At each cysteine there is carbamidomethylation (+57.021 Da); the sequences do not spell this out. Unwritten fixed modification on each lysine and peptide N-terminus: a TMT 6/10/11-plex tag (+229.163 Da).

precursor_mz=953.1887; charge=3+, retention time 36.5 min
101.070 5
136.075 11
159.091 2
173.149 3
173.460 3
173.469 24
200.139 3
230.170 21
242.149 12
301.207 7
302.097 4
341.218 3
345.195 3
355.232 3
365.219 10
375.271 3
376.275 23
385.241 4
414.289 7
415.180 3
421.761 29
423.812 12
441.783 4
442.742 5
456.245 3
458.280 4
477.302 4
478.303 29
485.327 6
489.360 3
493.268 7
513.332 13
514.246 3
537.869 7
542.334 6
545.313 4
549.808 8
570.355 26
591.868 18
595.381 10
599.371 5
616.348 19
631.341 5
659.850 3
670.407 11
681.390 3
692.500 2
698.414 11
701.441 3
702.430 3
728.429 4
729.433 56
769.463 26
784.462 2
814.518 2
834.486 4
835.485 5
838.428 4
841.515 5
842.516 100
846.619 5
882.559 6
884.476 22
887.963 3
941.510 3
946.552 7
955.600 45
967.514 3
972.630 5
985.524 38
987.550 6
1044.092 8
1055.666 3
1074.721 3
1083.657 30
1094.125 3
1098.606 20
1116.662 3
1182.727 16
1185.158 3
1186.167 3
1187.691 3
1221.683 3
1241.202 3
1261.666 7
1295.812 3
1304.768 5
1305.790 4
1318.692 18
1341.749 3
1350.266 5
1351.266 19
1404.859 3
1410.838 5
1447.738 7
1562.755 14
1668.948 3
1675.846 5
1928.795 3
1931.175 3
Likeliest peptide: DISALLLQVLDEGYLTDAQGHK
Conf.: 99%
Other contenders: none found
Modified residues: only the fixed ones | Molecular formula: C122[13C]8H211N29[15N]2O40 | Theoretical neutral mass: 2856.5639 Da | Precursor error: -6.9 ppm | Share of listed intensity explained: 62% | Bonds covered: 20 of 21 | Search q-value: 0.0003 | Protein match: Putative heat shock protein (CTHT_0058070, G0SCQ6) | Protein positions: 605-626 | Taxon: Chaetomium thermophilum | Observed mass: 2856.544 Da | Order taken from the database: D17-A18
Peak identities: 842.52 is b6; 729.43 is b5; 955.60 is b7; 985.52 is y7; 1083.66 is b8; 570.36 is y3; 376.28 is y1; 884.48 is y6; 230.17 is intact tag; 1098.61 is y8; 616.35 is b4; 1318.69 is y10; 1182.73 is b9; 1562.76 is y12; 513.33 is y2; 242.15 is internal LQ; 136.08 is imm. Y; 698.41 is y4; 549.81 is y8²⁺; 1261.67 is y9; 1447.74 is y11; 493.27 is y7²⁺; 1410.84 is b11; 442.74 is y6²⁺; 1675.85 is y13; 631.34 is y9²⁺; 101.07 is imm. Q; 838.43 is y13²⁺; 545.31 is b3; 385.24 is internal ISAL; 302.10 is internal DEG; 458.28 is b2; 681.39 is y4-NH3; 415.18 is internal LDEG; 345.20 is b1; 1295.81 is b10; 355.23 is internal LLQ; 456.25 is internal QVLD; 659.85 is y10²⁺; 887.96 is y14²⁺; 967.51 is y7-H2O; 701.44 is a5; 341.22 is internal LQV; 1055.67 is a8; 814.52 is a6

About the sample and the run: The sample comes from Thermochaetoides thermophila. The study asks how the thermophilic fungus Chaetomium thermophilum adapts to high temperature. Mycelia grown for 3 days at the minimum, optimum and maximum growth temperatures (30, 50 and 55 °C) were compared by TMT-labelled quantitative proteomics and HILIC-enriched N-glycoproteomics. Proteolysis: trypsin. Instrument: Q Exactive Plus (fragmentation by HCD).